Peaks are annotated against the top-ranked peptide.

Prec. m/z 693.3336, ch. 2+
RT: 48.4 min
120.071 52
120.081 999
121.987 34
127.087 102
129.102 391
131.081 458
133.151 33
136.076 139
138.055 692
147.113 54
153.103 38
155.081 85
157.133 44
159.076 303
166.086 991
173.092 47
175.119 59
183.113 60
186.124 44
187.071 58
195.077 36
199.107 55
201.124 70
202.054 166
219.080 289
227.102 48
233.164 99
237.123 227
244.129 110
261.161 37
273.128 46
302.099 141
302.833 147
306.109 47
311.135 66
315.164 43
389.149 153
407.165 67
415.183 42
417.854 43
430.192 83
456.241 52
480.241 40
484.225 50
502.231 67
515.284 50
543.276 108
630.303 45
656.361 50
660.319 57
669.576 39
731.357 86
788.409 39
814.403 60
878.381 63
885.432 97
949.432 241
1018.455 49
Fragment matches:
166.086 y1
237.123 y2
219.080 b2
306.109 b3
407.165 b4
949.432 b9
155.081 b2-CH4SO
389.149 b4-H2O
502.231 b5-H2O
885.432 b9-CH4SO
302.099 int. DDA
415.183 int. DDAI
430.192 int. KDDA
120.081 immonium F
Call: AM(+15.99)STLKDDAISAF
Confidence: 99%
Also possible: none found
Formula: C59H96N14O22S
Calculated monoisotopic mass: 1384.6544 Da
Precursor mass error: -1.3 ppm
Share of listed intensity explained: 45%
Bond coverage: 6 of 12
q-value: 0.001
Measured neutral mass: 1384.653 Da
Peptide ends: one end was not made by the enzyme
Order not shown by the fragments: A1-M2, L5-A9, I10-S11

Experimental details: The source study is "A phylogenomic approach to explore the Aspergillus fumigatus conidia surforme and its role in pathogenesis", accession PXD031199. Sample conditions: material: conidial surface peptides (trypsin shaving); medium: potato dextrose agar. Protease: trypsin. Instrument: Q Exactive HF.